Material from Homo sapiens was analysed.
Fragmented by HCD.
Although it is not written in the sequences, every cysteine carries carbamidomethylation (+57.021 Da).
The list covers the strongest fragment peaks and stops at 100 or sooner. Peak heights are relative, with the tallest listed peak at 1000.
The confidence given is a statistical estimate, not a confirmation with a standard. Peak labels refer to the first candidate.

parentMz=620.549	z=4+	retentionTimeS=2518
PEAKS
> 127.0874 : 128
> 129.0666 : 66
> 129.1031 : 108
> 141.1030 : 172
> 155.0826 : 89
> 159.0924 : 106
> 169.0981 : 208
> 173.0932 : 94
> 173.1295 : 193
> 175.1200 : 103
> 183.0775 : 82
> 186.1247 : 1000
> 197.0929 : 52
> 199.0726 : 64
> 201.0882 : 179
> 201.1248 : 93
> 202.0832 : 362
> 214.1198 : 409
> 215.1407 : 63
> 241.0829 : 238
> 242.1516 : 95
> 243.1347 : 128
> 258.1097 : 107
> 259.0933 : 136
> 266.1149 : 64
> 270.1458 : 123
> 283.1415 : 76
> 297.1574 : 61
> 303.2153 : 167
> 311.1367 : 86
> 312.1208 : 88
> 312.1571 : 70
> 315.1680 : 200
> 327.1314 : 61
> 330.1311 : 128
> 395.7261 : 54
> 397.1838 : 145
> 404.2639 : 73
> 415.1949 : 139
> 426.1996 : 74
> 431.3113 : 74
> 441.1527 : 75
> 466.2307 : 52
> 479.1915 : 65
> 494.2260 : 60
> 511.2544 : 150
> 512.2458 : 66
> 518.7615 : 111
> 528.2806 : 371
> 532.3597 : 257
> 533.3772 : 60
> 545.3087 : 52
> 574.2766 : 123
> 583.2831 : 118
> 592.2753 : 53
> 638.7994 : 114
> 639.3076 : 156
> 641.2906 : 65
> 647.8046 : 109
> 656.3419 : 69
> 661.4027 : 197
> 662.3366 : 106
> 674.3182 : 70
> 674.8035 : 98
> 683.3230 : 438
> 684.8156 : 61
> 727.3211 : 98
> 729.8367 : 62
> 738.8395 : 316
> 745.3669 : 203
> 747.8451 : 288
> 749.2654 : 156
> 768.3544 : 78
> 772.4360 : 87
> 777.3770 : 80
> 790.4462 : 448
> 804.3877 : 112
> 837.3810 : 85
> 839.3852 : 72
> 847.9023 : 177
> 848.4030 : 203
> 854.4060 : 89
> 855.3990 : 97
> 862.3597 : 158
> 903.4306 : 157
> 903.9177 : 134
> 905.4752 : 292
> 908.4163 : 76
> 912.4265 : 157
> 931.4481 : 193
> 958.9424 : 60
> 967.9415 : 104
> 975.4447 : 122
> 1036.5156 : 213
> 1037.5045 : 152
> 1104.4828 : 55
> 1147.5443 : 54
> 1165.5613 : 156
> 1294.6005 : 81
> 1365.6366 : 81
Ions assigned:
186.1247 → a(2)
790.4462 → y(6)
683.3230 → y(11)++
214.1198 → b(2)
528.2806 → b(5)
202.0832 → internal-SN
738.8395 → y(12)-H2O++
905.4752 → y(7)
747.8451 → y(12)++
532.3597 → y(4)
241.0829 → internal-EE-H2O
1036.5156 → y(8)
848.4030 → y(14)++ iso1
315.1680 → internal-SNL
661.4027 → y(5)
173.1295 → internal-SL-CO
201.0882 → internal-EA
847.9023 → y(14)++
303.2153 → y(2)
912.4265 → y(15)++
639.3076 → b(6)-NH3
1165.5613 → y(9)
511.2544 → b(5)-NH3
397.1838 → b(4)-H2O
415.1949 → b(4)
259.0933 → internal-EE
903.9177 → y(15)-NH3++
330.1311 → internal-EAE
243.1347 → internal-LE
574.2766 → y(9)-H2O++
583.2831 → y(9)++
638.7994 → y(10)-H2O++
804.3877 → y(13)++
518.7615 → y(8)++
647.8046 → y(10)++
129.1031 → y(1)-H2O
258.1097 → internal-QE
967.9415 → y(16)-NH3++
674.8035 → y(11)-NH3++
242.1516 → internal-LQ
173.0932 → internal-EA-CO
201.1248 → internal-SL
854.4060 → b(8)-H2O
312.1208 → internal-EAE-H2O
772.4360 → y(6)-H2O
183.0775 → internal-EA-H2O
1365.6366 → y(11)
1294.6005 → y(10)
768.3544 → b(7)-NH3
283.1415 → b(3)-H2O
431.3113 → y(3)
839.3852 → y(14)-NH3++
674.3182 → y(11)-H2O++
656.3419 → b(6)
215.1407 → internal-LE-CO
297.1574 → internal-SNL-H2O
395.7261 → y(6)++
1147.5443 → y(9)-H2O
197.0929 → b(2)-NH3
Candidate: NVSNLQESLEAEEMDEETKRK 99%
Modifications: none | Calculated monoisotopic mass: 2478.1544 Da | Intensity explained: 72% | Observed mass: 2478.167 Da